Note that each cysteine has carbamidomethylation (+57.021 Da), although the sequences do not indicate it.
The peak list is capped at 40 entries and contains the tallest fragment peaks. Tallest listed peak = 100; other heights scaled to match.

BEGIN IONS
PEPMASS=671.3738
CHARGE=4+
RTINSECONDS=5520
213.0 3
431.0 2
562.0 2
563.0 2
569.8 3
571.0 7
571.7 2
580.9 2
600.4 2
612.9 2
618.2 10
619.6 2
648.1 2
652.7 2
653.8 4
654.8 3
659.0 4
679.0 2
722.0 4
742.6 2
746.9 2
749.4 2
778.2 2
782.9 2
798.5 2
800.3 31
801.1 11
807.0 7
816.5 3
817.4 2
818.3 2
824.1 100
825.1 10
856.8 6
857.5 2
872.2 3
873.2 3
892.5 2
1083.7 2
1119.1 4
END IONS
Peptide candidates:
#1 IVAPELYIAVGISGAIQHLAGMKDSK as its M+1 isotope [0.45]
Neutral mass: 2681.466 Da (M+1 peak)
Labelled peaks: y24+++ = 824.1 | y23+++ = 800.3 | y16++ = 807.0 | y14++ = 722.0 | b2 = 213.0

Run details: Proteins were subjected to digestion with trypsin. Fragmented using CID. Fragment masses are of low resolution, good to about 0.5 m/z.